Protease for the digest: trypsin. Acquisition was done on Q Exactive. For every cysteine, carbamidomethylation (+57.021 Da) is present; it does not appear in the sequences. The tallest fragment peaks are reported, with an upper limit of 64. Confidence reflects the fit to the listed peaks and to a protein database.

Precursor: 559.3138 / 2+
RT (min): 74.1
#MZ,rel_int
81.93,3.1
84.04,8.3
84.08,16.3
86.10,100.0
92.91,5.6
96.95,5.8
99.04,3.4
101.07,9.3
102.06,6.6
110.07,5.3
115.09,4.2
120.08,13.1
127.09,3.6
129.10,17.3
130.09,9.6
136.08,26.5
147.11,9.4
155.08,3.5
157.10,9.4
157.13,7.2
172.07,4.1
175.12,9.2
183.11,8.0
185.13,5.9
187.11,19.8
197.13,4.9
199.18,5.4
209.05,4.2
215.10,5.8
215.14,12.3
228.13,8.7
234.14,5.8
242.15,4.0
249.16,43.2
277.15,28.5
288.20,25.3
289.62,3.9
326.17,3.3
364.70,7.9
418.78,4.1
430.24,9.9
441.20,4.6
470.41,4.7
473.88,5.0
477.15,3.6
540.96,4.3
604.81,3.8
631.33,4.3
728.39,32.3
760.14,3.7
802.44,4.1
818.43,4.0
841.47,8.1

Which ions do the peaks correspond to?
* 86.10 = immonium L/I
* 249.16 = a2
* 728.39 = y6
* 277.15 = b2
* 136.08 = immonium Y
* 288.20 = y2
* 175.12 = y1
* 841.47 = y7
* 364.70 = y6++
* 441.20 = PLDD internal
* 631.33 = y5
* 326.17 = PLD internal

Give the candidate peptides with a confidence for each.
IYLPLDDLR
Conf.: 0.99

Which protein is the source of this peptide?
Phytoene synthase (crtB, A0A0K2GA75), residues 177 to 185.

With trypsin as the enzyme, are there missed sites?
There are none.

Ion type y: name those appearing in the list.
y1, y2, y5, y6 and y7.